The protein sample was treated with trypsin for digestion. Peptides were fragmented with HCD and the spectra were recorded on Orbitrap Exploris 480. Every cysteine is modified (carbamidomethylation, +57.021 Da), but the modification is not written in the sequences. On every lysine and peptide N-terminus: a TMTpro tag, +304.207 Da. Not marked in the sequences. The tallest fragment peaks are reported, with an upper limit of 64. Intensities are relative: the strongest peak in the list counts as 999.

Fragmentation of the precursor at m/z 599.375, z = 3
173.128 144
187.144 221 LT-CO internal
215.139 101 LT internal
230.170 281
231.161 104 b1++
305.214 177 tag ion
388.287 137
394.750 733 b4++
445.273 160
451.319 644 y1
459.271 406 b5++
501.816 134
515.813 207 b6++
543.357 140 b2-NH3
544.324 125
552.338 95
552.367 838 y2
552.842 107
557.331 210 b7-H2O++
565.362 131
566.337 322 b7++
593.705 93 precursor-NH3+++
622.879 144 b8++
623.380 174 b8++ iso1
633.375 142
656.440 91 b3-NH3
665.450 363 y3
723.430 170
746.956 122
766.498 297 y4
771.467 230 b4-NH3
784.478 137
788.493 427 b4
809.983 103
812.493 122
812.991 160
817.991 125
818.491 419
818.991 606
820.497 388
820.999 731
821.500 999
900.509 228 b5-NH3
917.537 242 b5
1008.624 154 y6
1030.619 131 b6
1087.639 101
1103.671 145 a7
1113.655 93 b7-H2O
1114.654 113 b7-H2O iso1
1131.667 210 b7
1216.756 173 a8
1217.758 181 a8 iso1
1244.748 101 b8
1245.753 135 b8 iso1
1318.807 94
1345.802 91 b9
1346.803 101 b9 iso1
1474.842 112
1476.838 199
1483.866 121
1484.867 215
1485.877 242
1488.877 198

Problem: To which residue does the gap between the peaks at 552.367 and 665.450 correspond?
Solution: The spacing comes out at 113.083. That corresponds to leucine or isoleucine (L/I), residue mass 113.084.

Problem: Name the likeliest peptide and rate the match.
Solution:
#1 RVLDELTLTK: 0.99

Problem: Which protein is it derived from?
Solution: Keratin, type I cytoskeletal 10 (KRT10, P13645), residues 257 to 266.

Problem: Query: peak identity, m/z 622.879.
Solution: Ion b8++ is the peak at m/z 622.879: the first 8 residues (RVLDELTL), charge 2+.